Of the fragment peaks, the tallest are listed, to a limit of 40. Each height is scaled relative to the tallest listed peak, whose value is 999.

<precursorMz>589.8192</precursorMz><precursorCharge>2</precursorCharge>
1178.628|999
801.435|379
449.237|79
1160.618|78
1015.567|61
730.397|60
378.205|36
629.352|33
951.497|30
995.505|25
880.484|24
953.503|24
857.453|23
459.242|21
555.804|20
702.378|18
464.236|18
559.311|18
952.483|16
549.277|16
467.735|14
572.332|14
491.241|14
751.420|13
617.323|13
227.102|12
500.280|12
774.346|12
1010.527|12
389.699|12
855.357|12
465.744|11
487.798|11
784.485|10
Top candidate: YK[hydroxyisobutyryl]ATGLHFR [0.90]
Precursor mass error: -0.5 ppm
Intensity explained: 80%
Cleavages seen: 7 of 8
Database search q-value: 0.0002
Precursor neutral mass: 1177.624 Da
Order not shown by the fragments: F8-R9
Peak assignments: y3 = 459.24; y4 = 572.33; y5 = 629.35; y6 = 730.40; y7 = 801.44; y8 = 1015.57; b2 = 378.21; b3 = 449.24; b7 = 857.45; b6-18 = 702.38; prec = 1178.63

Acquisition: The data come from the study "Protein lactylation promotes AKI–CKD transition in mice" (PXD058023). Sample: Mus musculus. Conditions of this sample: material: kidney. The digestion used trypsin. Recorded on timsTOF Pro. These are deconvoluted peaks, so an ion of higher charge, the precursor included, can appear at its 1+ m/z.